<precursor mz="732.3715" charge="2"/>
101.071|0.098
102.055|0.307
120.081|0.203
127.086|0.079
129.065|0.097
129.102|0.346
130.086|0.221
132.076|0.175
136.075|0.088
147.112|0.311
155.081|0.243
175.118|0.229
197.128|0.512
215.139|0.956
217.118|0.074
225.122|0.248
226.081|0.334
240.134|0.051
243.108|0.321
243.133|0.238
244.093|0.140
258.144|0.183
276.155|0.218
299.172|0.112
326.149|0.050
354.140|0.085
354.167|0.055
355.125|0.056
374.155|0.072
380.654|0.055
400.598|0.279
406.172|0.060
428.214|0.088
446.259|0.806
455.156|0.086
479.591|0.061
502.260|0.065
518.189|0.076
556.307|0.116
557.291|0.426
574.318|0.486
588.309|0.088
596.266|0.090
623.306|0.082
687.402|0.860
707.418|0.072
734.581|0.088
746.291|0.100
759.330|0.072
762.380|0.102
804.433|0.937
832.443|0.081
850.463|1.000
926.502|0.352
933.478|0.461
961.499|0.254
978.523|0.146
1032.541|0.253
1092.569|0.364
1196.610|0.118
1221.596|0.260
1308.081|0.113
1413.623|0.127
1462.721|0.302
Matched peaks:
101.07	Q immonium
102.06	a1+
129.10	y1-H2O+
130.09	y1-NH3+
136.08	Y immonium
147.11	y1+
215.14	a2+
225.12	b2-H2O+
226.08	int(EN-H2O)
243.11	int(NQ)
243.13	b2+
244.09	int(EN)
258.14	y2-H2O+
276.16	y2+
299.17	int(LQG)
354.17	b3-H2O+
406.17	int(NQY)
428.21	int(QGLE)
446.26	y4+
556.31	y5-H2O+
557.29	y5-NH3+
574.32	y5+
596.27	b5-H2O+
687.40	y6+
759.33	b6-H2O+
850.46	y7+
961.50	y8-NH3+
978.52	y8+
1092.57	y9+
Best hit: ELENQYLQGLEK, probability 99%
Mods: none | Precursor error: -1.3 ppm | Share of listed intensity explained: 60% | Cleavages seen: 9 of 11 | Observed mass: 1462.728 Da

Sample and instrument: The sample material stems from Schistosoma mansoni. Reanalysis of shotgun proteomics data from dissected esophageal fragments of adult Schistosoma mansoni worms, aimed at characterising esophageal gland proteins (such as MEG proteins) as potential vaccine antigens. The original design compared esophageal fragments with the posterior male body as a reference proteome. Experimental condition: material: esophageal fragment of adult worm; time: adult, 45 days after mouse infection. Proteins were cut into peptides with trypsin. Instrument used: Q Exactive HF.